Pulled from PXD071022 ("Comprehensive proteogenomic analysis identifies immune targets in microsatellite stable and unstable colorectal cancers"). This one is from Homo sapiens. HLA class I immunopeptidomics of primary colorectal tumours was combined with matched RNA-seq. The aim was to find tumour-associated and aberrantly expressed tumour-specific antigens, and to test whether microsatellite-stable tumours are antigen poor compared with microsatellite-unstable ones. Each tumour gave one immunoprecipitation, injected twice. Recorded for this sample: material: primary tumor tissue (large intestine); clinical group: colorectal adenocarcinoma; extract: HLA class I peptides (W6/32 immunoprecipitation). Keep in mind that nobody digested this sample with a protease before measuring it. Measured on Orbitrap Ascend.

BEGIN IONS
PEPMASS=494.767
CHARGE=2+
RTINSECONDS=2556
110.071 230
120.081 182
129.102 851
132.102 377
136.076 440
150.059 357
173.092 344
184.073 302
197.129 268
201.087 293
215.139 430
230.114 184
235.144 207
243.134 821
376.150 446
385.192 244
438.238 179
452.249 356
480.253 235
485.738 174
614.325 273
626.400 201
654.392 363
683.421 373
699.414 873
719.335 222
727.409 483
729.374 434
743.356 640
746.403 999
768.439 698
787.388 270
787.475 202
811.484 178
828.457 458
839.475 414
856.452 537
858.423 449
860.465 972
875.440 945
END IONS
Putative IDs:
#1 IEGRVVNAM: 0.99
Calculated monoisotopic mass: 987.5172 Da | Intensity explained: 37% | Backbone bonds with an ion: 5 of 8 | Protein match: LIM and senescent cell antigen-like-containing domain protein 1 (LIMS1, P48059) | Protein positions: 200-208 | Organism: Homo sapiens | Order taken from the database: G3-V6
Fragment matches: 746.403: y7; 875.440: y8; 243.134: b2; 768.439: b7; 858.423: y8-NH3; 729.374: y7-NH3; 215.139: a2; 839.475: b8; 654.392: b6; 150.059: y1; 626.400: a6; 811.484: a8